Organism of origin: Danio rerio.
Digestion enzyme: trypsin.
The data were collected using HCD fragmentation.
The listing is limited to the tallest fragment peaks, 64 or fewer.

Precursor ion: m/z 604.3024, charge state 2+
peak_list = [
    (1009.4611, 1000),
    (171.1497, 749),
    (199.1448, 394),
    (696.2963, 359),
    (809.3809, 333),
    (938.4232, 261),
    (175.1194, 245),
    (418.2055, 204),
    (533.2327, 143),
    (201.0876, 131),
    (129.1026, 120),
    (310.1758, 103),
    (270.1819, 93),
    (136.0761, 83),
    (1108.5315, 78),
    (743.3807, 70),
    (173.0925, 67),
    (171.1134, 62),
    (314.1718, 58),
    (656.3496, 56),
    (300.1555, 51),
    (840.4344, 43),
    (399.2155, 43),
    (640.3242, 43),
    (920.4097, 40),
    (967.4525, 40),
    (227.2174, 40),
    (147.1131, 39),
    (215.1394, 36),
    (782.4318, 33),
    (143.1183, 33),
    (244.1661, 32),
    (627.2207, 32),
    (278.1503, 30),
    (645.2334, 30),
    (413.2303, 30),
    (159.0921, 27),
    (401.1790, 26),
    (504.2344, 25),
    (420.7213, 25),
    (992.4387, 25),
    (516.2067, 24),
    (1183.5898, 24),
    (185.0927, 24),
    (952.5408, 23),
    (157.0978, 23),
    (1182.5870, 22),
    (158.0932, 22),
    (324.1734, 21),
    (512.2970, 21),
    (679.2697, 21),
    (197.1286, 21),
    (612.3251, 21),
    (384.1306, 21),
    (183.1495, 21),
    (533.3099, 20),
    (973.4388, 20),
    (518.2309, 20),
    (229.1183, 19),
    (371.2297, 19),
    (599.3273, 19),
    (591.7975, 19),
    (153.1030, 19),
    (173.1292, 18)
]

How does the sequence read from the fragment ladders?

Precursor: m/z 604.3024; charge: 2+; neutral mass: 1206.590 Da.

The y-ion series, read from the C-terminus, with a start of 19.018 (water plus a proton):
y1 175.1194: +156.1016 = R
y3 418.2055: +243.0861 = a gap that fits D + Q, or E + N, or G + W (order open)
y4 533.2327: +115.0272 = D
y5 696.2963: +163.0636 = Y
y6 809.3809: +113.0846 = L/I
y7 938.4232: +129.0423 = E
y8 1009.4611: +71.0379 = A
y9 1108.5315: +99.0704 = V
The last y ion falls 99.07 short of MH+, which corresponds to V

From the N-terminus, the b series, with one proton (1.007) as its origin:
b2 199.1448: +198.1375 = maybe V + V
b3 270.1819: +71.0371 = A

Combined: VVAELYD(243.0861 Da)R. These steps give only the mass of each gap. Any L could be I.

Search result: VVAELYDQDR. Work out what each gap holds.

243.0861 Da is QD, whose residues add up to 243.086.
The peptide's calculated mass is 1206.588 Da.

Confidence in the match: 99%
Peaks accounted for:
1009.4611  y(8)
171.1497  a(2)
199.1448  b(2)
696.2963  y(5)
809.3809  y(6)
938.4232  y(7)
175.1194  y(1)
418.2055  y(3)
533.2327  y(4)
201.0876  internal AE
270.1819  b(3)
136.0761  Y immonium
1108.5315  y(9)
173.0925  internal AE-CO
171.1134  internal VA
314.1718  internal AEL
300.1555  internal VAE
920.4097  y(7)-H2O
143.1183  internal VA-CO
401.1790  y(3)-NH3
992.4387  y(8)-NH3
516.2067  y(4)-NH3
158.0932  y(1)-NH3
679.2697  y(5)-NH3